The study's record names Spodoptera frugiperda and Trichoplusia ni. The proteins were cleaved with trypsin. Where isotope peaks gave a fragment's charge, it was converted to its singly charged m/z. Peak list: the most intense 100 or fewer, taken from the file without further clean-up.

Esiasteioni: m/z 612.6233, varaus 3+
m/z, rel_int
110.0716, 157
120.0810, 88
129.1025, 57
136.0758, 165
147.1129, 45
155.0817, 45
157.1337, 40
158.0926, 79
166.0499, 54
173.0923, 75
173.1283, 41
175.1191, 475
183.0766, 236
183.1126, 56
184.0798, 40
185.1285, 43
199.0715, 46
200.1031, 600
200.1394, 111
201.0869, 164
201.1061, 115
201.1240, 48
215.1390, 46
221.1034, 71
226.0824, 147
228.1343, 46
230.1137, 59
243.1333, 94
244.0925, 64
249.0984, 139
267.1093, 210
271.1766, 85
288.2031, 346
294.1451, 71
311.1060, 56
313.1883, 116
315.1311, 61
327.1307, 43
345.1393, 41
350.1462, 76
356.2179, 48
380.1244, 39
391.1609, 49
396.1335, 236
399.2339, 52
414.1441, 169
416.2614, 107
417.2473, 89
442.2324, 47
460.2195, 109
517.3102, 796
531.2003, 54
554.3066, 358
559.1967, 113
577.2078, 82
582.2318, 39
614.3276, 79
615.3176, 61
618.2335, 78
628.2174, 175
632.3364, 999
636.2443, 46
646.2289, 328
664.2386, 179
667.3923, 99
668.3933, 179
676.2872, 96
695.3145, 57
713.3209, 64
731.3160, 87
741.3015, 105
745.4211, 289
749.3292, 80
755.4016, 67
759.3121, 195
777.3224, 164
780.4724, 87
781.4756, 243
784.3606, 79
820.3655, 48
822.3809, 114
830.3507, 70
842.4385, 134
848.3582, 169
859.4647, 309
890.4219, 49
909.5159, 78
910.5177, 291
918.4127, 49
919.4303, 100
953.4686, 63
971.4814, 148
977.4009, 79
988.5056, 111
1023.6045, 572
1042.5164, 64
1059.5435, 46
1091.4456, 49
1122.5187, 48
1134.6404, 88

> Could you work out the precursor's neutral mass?
The value is 1834.848 Da, the product of (m/z − 1.00728) and 3.

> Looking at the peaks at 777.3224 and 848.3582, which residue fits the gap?
The separation is 71.0358, consistent with alanine (A) at residue mass 71.0371.

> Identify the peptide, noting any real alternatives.
1. EHM[+15.9949]YSLAENLDTQLR (99%)

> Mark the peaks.
  175.1191 y1
  288.2031 y2
  416.2614 y3
  517.3102 y4
  632.3364 y5
  745.4211 y6
  859.4647 y7
  988.5056 y8
  1059.5435 y9
  267.1093 b2
  414.1441 b3
  577.2078 b4
  664.2386 b5
  777.3224 b6
  848.3582 b7
  977.4009 b8
  1091.4456 b9
  158.0926 y1-NH3
  271.1766 y2-NH3
  399.2339 y3-NH3
  614.3276 y5-H2O
  842.4385 y7-NH3
  971.4814 y8-NH3
  1042.5164 y9-NH3
  249.0984 b2-H2O
  350.1462 b3-CH4SO
  396.1335 b3-H2O
  559.1967 b4-H2O
  646.2289 b5-H2O
  713.3209 b6-CH4SO
  759.3121 b6-H2O
  784.3606 b7-CH4SO
  830.3507 b7-H2O
  636.2443 a5
  749.3292 a6
  820.3655 a7
  157.1337 internal-LA-CO
  173.0923 internal-AE-CO
  173.1283 internal-SL-CO
  183.0766 internal-AE-H2O
  183.1126 internal-SL-H2O
  185.1285 internal-LA
  200.1394 internal-NL-CO
  201.0869 internal-AE
  201.1240 internal-SL
  226.0824 internal-EN-H2O
  228.1343 internal-NL
  230.1137 internal-TQ
  244.0925 internal-EN
  311.1060 internal-M[+15.9949]Y
  315.1311 internal-AEN
  327.1307 internal-DTQ-H2O
  345.1393 internal-DTQ
  110.0716 immonium H
  136.0758 immonium Y
  184.0798 internal-AE-H2O iso1